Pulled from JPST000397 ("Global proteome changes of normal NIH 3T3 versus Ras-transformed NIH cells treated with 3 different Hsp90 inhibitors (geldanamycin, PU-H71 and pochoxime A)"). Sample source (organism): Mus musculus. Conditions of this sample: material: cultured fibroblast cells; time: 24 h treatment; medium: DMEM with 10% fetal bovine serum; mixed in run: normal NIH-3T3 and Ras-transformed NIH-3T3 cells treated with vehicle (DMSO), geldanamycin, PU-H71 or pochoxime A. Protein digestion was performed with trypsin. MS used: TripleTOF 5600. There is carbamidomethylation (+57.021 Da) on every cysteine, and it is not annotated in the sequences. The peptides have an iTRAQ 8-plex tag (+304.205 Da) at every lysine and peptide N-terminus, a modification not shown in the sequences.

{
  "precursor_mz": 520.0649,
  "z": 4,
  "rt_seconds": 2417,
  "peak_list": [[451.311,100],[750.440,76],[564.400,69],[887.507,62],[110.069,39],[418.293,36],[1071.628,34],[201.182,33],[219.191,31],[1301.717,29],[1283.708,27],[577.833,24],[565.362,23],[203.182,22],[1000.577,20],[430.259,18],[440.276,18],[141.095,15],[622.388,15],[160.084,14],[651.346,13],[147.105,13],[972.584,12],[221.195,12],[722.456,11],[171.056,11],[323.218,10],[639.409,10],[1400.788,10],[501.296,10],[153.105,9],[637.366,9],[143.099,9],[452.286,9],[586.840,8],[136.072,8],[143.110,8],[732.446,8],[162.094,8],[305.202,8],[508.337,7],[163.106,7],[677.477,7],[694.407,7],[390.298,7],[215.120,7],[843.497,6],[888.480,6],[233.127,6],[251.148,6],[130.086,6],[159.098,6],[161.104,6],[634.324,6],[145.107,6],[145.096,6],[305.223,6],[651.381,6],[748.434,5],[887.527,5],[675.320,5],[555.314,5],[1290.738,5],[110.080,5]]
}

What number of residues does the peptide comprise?
13 residues long.

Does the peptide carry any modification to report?
No, there is none to report.

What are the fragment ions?
| m/z | ion |
|---|---|
| 451.311 | y1 |
| 564.400 | y2 |
| 677.477 | y3 |
| 418.293 | b1 |
| 565.362 | b2 |
| 622.388 | b3 |
| 750.440 | b4 |
| 887.507 | b5 |
| 1000.577 | b6 |
| 1071.628 | b7 |
| 586.840 | b8++ |
| 1301.717 | b9 |
| 1400.788 | b10 |
| 732.446 | b4-H2O |
| 577.833 | b8-H2O++ |
| 1283.708 | b9-H2O |
| 748.434 | b11-H2O++ |
| 390.298 | a1 |
| 972.584 | a6 |
| 251.148 | internal HL |
| 110.069 | Imm-H |

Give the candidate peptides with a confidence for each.
LFGQHLATEVILK 90%

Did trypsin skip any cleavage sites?
There are none.

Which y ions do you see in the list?
y1, y2 and y3.

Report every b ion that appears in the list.
b1, b2, b3, b4, b5, b6, b7, b8, b9 and b10.